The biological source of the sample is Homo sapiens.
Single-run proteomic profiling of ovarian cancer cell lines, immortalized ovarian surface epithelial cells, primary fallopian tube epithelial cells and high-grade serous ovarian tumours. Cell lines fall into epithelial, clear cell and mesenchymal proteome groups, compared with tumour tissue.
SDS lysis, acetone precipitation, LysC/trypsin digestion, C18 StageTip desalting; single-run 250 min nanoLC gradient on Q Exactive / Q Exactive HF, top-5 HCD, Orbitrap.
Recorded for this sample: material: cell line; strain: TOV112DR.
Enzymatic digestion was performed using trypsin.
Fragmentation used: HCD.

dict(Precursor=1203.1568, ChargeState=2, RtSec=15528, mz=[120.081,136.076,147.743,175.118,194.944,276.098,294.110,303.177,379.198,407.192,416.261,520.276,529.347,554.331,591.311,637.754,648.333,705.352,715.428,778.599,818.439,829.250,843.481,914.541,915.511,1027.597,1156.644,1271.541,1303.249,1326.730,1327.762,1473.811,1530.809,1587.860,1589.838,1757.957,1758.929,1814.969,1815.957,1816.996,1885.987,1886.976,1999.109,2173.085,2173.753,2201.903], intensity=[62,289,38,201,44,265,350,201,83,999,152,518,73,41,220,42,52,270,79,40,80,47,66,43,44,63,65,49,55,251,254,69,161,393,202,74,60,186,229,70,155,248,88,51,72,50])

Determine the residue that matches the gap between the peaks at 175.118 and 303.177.
The spacing comes out at 128.059. That corresponds to glutamine (Q), residue mass 128.059.

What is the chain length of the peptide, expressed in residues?
22 amino acid residues.

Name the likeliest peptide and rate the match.
[Carbamyl]-SYIIAGGLGGFGLELAQWLIQR [secure]

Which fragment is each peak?
imm(F) at 120.081 | imm(Y) at 136.076 | y1 at 175.118 | b2-H2O at 276.098 | b2 at 294.110 | y2 at 303.177 | a3 at 379.198 | b3 at 407.192 | y3 at 416.261 | b4 at 520.276 | y4 at 529.347 | b5 at 591.311 | b6 at 648.333 | b7 at 705.352 | y5 at 715.428 | b8 at 818.439 | y6 at 843.481 | y8 at 1027.597 | y9 at 1156.644 | y12 at 1473.811 | y14 at 1587.860 | y16 at 1757.957 | y17 at 1814.969 | y17 iso1 at 1815.957 | y19 at 1999.109

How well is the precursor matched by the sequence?
The calculated value is m/z 1203.1524, and the resulting error is +3.6 ppm.

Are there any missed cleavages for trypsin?
Count: 0.